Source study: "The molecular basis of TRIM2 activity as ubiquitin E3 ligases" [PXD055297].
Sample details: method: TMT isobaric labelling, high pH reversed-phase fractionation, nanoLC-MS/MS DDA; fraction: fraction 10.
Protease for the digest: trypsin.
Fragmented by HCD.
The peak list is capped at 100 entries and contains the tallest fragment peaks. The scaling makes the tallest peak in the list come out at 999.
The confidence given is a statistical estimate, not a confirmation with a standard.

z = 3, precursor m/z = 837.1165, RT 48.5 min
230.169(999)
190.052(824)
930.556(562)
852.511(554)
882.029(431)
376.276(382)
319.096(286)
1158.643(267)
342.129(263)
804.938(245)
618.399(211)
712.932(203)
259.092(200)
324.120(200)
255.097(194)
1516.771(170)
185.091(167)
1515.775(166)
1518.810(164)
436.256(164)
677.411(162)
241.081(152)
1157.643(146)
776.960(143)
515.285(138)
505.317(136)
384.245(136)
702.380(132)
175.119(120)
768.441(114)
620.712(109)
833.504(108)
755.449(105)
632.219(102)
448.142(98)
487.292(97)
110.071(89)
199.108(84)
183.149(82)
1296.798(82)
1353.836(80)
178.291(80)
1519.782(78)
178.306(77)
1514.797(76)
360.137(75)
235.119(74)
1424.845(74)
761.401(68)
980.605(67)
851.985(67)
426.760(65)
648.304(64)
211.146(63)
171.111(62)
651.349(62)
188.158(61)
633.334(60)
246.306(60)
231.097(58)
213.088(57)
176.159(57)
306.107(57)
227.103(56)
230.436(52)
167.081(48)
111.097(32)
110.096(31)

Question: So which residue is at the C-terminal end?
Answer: Residue: lysine (K).

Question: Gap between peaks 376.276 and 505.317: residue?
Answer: Difference 129.041, in line with glutamate (E) (residue mass 129.043).

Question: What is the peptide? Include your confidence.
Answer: [Acetyl]-M[Oxidation]EETTPPLQAGSK[TMT6plex]PHLEK[TMT6plex] [near certain]

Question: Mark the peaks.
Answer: 376.28 y1 | 505.32 y2 | 618.40 y3 | 852.51 y5 | 426.76 y5²⁺ | 1296.80 y7 | 677.41 y8²⁺ | 1424.85 y9 | 712.93 y9²⁺ | 776.96 y10²⁺ | 833.50 y11²⁺ | 882.03 y12²⁺ | 930.56 y13²⁺ | 190.05 b1 | 319.10 b2 | 448.14 b3 | 768.44 y10-NH3²⁺ | 255.10 b2-CH4SO | 632.22 b5-H2O | 171.11 int(TP-CO) | 199.11 int(TP) | 213.09 int(ET-H2O) | 231.10 int(ET) | 235.12 int(PH) | 241.08 int(EE-H2O) | 259.09 int(EE) | 342.13 int(EET-H2O) | 360.14 int(EET) | 436.26 int(PPLQ) | 110.07 imm(H) | 230.17 tag ion